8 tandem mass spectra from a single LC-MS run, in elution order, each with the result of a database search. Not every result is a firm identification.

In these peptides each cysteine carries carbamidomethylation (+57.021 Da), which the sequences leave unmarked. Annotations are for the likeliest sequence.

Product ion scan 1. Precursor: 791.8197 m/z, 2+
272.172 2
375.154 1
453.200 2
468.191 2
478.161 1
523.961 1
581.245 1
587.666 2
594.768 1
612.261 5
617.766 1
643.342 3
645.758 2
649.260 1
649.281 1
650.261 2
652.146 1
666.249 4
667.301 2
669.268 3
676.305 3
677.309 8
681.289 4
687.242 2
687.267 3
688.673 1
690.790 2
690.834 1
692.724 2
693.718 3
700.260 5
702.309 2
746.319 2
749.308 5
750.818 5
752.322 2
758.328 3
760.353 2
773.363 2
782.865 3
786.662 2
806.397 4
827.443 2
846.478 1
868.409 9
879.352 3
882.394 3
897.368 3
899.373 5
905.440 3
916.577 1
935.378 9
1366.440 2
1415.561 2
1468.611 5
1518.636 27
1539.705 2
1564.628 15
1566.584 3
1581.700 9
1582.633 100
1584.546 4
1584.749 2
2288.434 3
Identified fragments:
468.191	y7(2+)
478.161	b4
612.261	y4
617.766	y10-18(2+)
687.267	b7-18
690.790	y11(2+)
749.308	y5
935.378	y7
1582.633	precursor
Ranked matches: {"DSQM(+15.99)GIGEHNYCR": "fairly confident"}

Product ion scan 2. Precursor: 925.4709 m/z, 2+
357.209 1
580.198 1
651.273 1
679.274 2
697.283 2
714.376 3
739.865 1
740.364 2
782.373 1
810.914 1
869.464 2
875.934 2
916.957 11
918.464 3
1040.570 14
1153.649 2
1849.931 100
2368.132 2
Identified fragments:
679.274	b6-18
697.283	b6
714.376	y6
875.934	y15(2+)
916.957	precursor-17(2+)
1040.570	y9
1153.649	y10
1849.931	precursor
Ranked matches: {"VMYSDTLPTKEPIEAR": "fairly confident"}

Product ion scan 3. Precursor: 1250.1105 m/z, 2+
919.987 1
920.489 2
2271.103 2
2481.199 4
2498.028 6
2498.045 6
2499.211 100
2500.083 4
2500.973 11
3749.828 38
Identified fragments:
919.987	y16(2+)
920.489	y16(2+) iso1
2271.103	y20
2499.211	precursor
Ranked matches: {"EVSCGQPPLVTNAVITHEYQEK": "tentative"}

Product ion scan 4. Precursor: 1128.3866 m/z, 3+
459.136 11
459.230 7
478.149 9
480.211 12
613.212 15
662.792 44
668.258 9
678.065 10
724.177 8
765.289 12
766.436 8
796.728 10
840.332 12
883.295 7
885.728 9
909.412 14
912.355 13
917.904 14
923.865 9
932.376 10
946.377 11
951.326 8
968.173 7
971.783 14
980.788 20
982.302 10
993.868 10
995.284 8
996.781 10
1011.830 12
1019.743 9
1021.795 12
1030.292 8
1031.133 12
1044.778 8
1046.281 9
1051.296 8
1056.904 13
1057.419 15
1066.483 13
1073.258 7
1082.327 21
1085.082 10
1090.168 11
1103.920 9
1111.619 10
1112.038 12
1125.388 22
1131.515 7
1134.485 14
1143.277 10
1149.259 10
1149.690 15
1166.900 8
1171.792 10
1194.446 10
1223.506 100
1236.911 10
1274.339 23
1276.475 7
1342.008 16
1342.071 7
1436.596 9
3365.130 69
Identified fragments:
765.289	y6
912.355	y7
1103.920	y19-17(2+)
1143.277	b9-17
1223.506	y10
1274.339	b10
Ranked matches: {"NSDCM(+15.99)DCTCNSCCSGYATPVDFPDDCMK": "tentative"}

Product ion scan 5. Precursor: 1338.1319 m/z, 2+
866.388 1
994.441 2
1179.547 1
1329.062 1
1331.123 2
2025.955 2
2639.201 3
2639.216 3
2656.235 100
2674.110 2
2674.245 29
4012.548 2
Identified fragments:
866.388	y7
994.441	y8
2025.955	y17
Ranked matches: {"YKINMPLSCYQVLAQDCTTELK": "tentative"}

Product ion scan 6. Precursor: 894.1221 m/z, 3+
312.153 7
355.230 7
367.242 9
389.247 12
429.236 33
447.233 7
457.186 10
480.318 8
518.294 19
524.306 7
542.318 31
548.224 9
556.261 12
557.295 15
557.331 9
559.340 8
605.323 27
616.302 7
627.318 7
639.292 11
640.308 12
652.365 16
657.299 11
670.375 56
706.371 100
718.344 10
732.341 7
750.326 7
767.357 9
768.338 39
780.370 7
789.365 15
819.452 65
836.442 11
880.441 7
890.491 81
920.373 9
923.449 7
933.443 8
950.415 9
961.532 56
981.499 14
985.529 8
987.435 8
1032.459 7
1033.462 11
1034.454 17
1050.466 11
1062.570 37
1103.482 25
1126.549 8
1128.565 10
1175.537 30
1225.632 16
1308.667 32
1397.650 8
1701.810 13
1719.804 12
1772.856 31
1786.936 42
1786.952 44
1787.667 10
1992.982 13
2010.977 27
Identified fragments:
389.247	y3
429.236	b4
518.294	y4
524.306	b5-18
542.318	b5
556.261	internal PTEEV
605.323	y5
652.365	b6-18
670.375	b6
706.371	y6
819.452	y7
890.491	y8
961.532	y9
1062.570	y10
1126.549	b10
1225.632	b11
1308.667	b12-18
1701.810	b15-18
1719.804	b15
1772.856	b16-18
1992.982	y18-18
2010.977	y18
Ranked matches: {"LSVEIQPTEEVTEYTAAITSETLR": "confident"}

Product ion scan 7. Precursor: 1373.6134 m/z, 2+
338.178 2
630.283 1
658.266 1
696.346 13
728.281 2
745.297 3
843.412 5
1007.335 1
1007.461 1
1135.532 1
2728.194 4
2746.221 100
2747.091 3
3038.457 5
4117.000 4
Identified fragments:
338.178	y2
658.266	b6
696.346	y5
745.297	b7
843.412	y6
2746.221	precursor
Ranked matches: {"DEGNELSPEDGLQDLQYFPNFYR": "tentative"}

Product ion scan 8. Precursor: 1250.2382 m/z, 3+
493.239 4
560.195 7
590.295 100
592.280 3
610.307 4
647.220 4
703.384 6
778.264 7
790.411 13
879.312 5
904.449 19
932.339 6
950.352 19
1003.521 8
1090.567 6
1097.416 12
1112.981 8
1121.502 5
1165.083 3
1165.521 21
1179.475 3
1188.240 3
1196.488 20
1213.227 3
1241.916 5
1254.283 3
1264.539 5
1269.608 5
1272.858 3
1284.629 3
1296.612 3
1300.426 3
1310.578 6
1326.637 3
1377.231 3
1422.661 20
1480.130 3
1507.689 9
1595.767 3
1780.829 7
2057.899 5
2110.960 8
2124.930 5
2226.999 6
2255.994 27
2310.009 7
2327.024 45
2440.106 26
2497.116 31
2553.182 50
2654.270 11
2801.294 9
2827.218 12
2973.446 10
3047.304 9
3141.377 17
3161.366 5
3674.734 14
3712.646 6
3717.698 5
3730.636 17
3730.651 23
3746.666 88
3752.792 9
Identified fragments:
493.239	y5
560.195	b6
590.295	y6
647.220	b7
703.384	y7
778.264	b8
790.411	y8
879.312	b9
904.449	y9
932.339	b10-18
950.352	b10
1003.521	y10
1090.567	y11
1097.416	b11
1179.475	b12-17
1196.488	b12
1326.637	y25(2+)
1422.661	b14
1507.689	y14
1780.829	y17
2124.930	b21-18
2255.994	y21
2310.009	y22-17
2327.024	y22
2440.106	y23
2553.182	y24
2827.218	b27-18
3141.377	b30-18
Ranked matches: {"GSDNDASMTAFVLIAM(+15.99)QEASSVCEQSVNSLPGSMAK": "confident"}

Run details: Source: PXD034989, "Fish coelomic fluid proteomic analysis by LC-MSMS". The sample was digested using trypsin. Run on timsTOF Pro.